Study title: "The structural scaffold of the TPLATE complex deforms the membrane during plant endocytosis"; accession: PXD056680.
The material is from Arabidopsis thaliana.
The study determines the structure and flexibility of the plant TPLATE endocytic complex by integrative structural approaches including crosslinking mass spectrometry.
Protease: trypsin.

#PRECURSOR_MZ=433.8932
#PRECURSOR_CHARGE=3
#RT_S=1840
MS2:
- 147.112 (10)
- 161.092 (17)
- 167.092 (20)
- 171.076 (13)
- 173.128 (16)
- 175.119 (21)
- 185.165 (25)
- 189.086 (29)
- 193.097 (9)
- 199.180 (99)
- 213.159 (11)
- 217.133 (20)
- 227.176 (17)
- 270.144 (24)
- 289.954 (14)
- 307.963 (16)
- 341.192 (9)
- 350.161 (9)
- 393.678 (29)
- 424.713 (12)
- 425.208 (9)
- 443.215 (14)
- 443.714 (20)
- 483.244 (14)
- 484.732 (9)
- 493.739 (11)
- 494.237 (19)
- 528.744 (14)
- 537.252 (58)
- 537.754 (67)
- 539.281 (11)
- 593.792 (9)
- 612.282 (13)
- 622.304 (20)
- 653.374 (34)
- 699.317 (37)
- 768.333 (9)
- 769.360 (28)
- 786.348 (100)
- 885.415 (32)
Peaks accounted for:
y1 +R: 175.119
y3 +NH(cam): 483.244
y4 +E: 612.282
y5 +S: 699.317
y5²⁺: 350.161
y6 +S: 786.348
y6²⁺: 393.678
y7 +V: 885.415
y7²⁺: 443.215
y8²⁺ +T: 493.739
y9²⁺ +S: 537.252
y10²⁺ +I: 593.792
b2 +II: 227.176
y6-H2O: 768.333
y8-H2O²⁺: 484.732
y9-NH3²⁺: 528.744
a2: 199.180
int ST-CO: 161.092
int ST-H2O: 171.076
int ST: 189.086
y9²⁺ isotope: 537.754
Shortlist:
1. IISTVSSENH(cam)R - medium
Neutral mass: 1298.658 Da